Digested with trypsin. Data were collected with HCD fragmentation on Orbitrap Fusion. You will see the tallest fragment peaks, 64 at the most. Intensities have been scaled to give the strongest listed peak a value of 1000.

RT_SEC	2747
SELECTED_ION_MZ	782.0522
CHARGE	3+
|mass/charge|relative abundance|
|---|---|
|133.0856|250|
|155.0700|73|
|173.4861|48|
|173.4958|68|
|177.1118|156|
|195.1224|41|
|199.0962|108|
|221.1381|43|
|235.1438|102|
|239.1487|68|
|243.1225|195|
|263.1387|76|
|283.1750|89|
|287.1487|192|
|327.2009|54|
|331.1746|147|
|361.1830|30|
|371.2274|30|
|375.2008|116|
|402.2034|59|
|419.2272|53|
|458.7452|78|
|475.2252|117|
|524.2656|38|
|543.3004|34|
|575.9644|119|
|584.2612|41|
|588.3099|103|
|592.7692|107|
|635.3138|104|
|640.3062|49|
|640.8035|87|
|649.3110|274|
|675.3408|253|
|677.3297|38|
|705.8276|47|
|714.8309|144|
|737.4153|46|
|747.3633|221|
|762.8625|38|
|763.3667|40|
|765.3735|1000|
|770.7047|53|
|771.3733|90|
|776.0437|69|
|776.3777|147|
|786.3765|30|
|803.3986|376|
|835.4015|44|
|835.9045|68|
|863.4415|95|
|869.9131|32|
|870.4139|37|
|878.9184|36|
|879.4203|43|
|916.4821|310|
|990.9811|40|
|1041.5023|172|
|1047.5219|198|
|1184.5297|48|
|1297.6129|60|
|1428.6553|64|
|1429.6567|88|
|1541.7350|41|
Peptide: VYTTYRDGNNLMIQSLNADR (near certain)
PTMs: none; Formula: C99H158N30O34S; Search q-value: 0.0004
Assignments: a2+ = 235.1438, b2+ = 263.1387, y3+ = 361.1830, y7++ = 402.2034, y8++ = 458.7452, y4+ = 475.2252, y9++ = 524.2656, b10-NH3++ = 584.2612, y5+ = 588.3099, b10++ = 592.7692, b11-H2O++ = 640.3062, b11-NH3++ = 640.8035, b11++ = 649.3110, y6+ = 675.3408, b12-H2O++ = 705.8276, b12++ = 714.8309, b13-NH3++ = 762.8625, b13-NH3++ isotope = 763.3667, b13++ = 771.3733, prec-H2O+++ = 776.0437, prec-NH3+++ = 776.3777, y7-NH3+ = 786.3765, y7+ = 803.3986, b14++ = 835.4015, b14++ isotope = 835.9045, b15-H2O++ = 869.9131, b15-H2O++ isotope = 870.4139, b15++ = 878.9184, b15++ isotope = 879.4203, y8+ = 916.4821, y17++ = 990.9811, y18++ = 1041.5023, y9+ = 1047.5219, b10+ = 1184.5297, b11+ = 1297.6129, b12+ = 1428.6553, b12+ isotope = 1429.6567, b13+ = 1541.7350